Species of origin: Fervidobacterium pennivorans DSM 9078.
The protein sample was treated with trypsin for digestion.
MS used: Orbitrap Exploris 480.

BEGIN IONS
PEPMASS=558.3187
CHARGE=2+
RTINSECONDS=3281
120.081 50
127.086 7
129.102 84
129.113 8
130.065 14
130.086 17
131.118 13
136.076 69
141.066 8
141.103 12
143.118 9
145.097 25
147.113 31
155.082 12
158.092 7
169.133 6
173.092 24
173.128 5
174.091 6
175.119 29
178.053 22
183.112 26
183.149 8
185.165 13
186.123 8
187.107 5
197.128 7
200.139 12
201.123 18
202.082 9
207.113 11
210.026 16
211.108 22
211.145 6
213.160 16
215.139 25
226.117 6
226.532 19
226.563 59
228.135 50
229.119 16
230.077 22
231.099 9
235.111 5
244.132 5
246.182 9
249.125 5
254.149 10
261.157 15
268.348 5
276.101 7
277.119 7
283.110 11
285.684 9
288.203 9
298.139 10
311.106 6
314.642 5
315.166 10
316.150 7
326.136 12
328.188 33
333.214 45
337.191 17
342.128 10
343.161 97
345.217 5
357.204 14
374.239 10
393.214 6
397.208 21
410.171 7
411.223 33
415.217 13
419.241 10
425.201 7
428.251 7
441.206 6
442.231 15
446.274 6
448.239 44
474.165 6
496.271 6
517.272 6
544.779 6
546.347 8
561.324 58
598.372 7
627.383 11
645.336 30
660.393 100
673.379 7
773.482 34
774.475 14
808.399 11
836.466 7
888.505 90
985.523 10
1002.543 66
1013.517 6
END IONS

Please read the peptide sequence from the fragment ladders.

The uncharged mass of the precursor at m/z 558.3187 (2+) is 1114.623 Da.

Start at 19.018 (water plus a proton) and follow the y series from the C-terminus:
y1 147.113: +128.095 = K
y2 246.182: +99.069 = V
y3 333.214: +87.032 = S
y4 448.239: +115.025 = D
y5 561.324: +113.085 = L/I
y6 660.393: +99.069 = V
y7 773.482: +113.089 = L/I
y8 888.505: +115.023 = D
y9 1002.543: +114.038 = N
The gap from the last y ion to the whole peptide (MH+) is 113.09, which corresponds to L/I

Here is the b series, read from the N-terminus and starting from a proton (1.007):
b2 228.135: +227.128 = tentatively A + R, or L/I + N, or Q + V, order unknown
b3 343.161: +115.026 = D

The peptide assignment is INDIVIDSVK, for which the calculated mass is 1114.623 Da. Telling L from I takes more than these masses.

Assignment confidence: very strong, 99%
Fragment matches:
| m/z | ion |
|---|---|
| 129.102 | y1-18 |
| 130.086 | y1-17 |
| 147.113 | y1 |
| 200.139 | a2 |
| 211.108 | b2-17 |
| 228.135 | b2 |
| 246.182 | y2 |
| 298.139 | internal-IDS-18 |
| 315.166 | a3 |
| 316.150 | internal-IDS |
| 326.136 | b3-17 |
| 328.188 | internal-DIV |
| 333.214 | y3 |
| 343.161 | b3 |
| 415.217 | internal-VIDS |
| 442.231 | internal-NDIV |
| 448.239 | y4 |
| 561.324 | y5 |
| 660.393 | y6 |
| 773.482 | y7 |
| 888.505 | y8 |
| 985.523 | y9-17 |
| 1002.543 | y9 |